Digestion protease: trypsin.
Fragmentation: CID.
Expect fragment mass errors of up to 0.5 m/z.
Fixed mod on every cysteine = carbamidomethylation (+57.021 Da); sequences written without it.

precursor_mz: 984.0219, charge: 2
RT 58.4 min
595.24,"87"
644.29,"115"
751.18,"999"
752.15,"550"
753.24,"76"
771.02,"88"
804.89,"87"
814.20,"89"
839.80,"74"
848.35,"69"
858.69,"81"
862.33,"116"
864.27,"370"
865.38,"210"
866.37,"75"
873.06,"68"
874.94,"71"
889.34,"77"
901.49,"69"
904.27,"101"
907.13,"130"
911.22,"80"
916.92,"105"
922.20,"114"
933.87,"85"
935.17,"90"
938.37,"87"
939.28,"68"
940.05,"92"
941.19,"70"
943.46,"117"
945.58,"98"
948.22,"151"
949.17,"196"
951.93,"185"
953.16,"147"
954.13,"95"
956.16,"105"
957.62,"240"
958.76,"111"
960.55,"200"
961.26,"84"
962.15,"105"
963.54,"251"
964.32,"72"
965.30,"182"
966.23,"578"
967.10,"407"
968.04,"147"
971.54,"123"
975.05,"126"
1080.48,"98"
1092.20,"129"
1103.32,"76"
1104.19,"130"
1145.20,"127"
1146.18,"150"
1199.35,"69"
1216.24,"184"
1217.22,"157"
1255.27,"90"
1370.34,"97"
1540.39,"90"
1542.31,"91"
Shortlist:
#1 AAQGVGLDYLDIPHTQIR - 0.90
PTMs: none | Molecular formula: C87H139N25O27 | Calculated monoisotopic mass: 1966.0272 Da | Explained intensity: 37% | Cleavages seen: 7 of 17 | Order not shown by the fragments: A2-V5, G6-L7, L10-D11, P13-R18
Peak assignments: 751.18 [y6+]; 752.15 [y6+ M+1]; 839.80 [y15-H2O++]; 864.27 [y7+]; 865.38 [y7+ M+1]; 874.94 [b9+]; 948.22 [y17++]; 961.26 [y8-H2O+]; 975.05 [prec-H2O++]; 1092.20 [y9+]; 1103.32 [b11+]; 1199.35 [b12-NH3+]; 1216.24 [b12+]; 1217.22 [b12+ M+1]; 1255.27 [y10+]; 1370.34 [y11+]; 1540.39 [y13+]